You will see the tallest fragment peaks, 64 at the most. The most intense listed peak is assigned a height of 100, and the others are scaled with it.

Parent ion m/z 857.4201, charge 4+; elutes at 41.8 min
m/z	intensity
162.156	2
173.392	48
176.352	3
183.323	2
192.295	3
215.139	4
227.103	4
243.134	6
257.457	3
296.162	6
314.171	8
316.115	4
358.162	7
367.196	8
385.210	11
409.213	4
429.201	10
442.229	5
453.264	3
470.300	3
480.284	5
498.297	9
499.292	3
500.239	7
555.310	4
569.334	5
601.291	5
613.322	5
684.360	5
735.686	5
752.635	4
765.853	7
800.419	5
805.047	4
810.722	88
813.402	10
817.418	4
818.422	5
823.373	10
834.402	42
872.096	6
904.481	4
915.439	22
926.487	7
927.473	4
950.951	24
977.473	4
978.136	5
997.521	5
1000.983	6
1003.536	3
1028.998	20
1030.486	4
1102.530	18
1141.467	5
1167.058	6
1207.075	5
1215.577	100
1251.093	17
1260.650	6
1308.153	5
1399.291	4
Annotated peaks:
215.139,a2+
227.103,internal PE
243.134,b2+
296.162,b3-H2O+
314.171,b3+
316.115,internal ADE
358.162,internal DEL
367.196,b4-H2O+
385.210,b4+
409.213,y8++
429.201,internal LADE
470.300,a5+
480.284,b5-H2O+
498.297,b5+
569.334,b6+
684.360,b7+
765.853,y15++
810.722,y24+++
813.402,b8+
823.373,y16++
834.402,y25+++
872.096,y26+++
915.439,y18++
926.487,b9+
950.951,y19++
997.521,b10+
1028.998,y21++
1102.530,y22++
1167.058,y23++
1207.075,y24-NH3++
1215.577,y24++
1251.093,y25++
What it could be:
- ELAALADELAPEFGVALADEGHGFADGSGSRPTR [99%]
Elemental formula: C148H228N42O52; Intensity explained: 74%; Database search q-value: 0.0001; Protein's organism: Ferrimicrobium acidiphilum; Precursor neutral mass: 3425.651 Da; Order taken from the database: E1-L2, G14-V15, L17-A18, E20-D26, G27-R34

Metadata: This sample is of Ferrimicrobium acidiphilum DSM 19497 origin. The sample: run type: fraction series; strain: DSM 19497; material: cells; fraction: basic reverse phase fraction 09. Peptides were produced with trypsin as the protease. The measurements used Orbitrap Fusion as the mass spectrometer and HCD for fragmentation.